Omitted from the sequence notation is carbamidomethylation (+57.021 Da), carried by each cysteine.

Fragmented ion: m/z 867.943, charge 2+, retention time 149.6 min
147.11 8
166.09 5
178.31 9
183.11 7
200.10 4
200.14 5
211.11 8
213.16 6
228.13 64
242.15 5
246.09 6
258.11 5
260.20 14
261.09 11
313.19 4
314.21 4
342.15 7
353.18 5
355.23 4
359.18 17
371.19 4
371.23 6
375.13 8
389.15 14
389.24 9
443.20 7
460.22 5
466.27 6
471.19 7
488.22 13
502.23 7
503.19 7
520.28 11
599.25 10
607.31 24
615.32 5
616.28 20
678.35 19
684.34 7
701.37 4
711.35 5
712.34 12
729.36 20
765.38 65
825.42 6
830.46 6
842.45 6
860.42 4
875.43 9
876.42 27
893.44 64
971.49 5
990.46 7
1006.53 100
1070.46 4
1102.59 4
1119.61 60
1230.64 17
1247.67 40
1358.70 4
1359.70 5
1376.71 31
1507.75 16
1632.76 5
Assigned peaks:
147.11: y1 +K
260.20: y2 +L
389.24: y3 +E
520.28: y4 +M
607.31: y5 +S
678.35: y6 +A
765.38: y7 +S
893.44: y8 +Q
1006.53: y9 +L
1119.61: y10 +L
1247.67: y11 +Q
1376.71: y12 +E
1507.75: y13 +M
228.13: b2 +LN
359.18: b3 +M
488.22: b4 +E
616.28: b5 +Q
729.36: b6 +L
842.45: b7 +L
371.23: y3-H2O
875.43: y8-H2O
876.42: y8-NH3
1102.59: y10-NH3
1230.64: y11-NH3
1358.70: y12-H2O
1359.70: y12-NH3
211.11: b2-NH3
342.15: b3-NH3
471.19: b4-NH3
599.25: b5-NH3
711.35: b6-H2O
712.34: b6-NH3
825.42: b7-NH3
200.14: a2
460.22: a4
701.37: a6
242.15: int(QL)
246.09: int(NM)
258.11: int(EQ)
261.09: int(ME)
353.18: int(EQL-H2O)
355.23: int(QLL)
371.19: int(EQL)
375.13: int(NME)
389.15: int(MEQ)
502.23: int(MEQL)
503.19: int(NMEQ)
Hits:
- LNMEQLLQSASMELK - 99%
Modifications: none
Calculated monoisotopic mass: 1733.8692 Da
Bonds covered: 13 of 14
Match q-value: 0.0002
Organism: Homo sapiens
Observed mass: 1733.871 Da
Order not shown by the fragments: L1-N2

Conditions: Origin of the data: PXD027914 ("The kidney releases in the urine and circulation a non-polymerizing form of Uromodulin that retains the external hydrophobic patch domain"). Species of origin: Homo sapiens. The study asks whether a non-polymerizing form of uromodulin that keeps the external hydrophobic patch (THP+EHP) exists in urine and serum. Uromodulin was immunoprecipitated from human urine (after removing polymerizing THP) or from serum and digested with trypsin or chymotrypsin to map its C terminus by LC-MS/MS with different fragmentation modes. Experimental condition: method: Orbitrap Fusion Lumos, trypsin digest, EThcD. Peptides were generated by digestion with trypsin. Fragmentation method: HCD.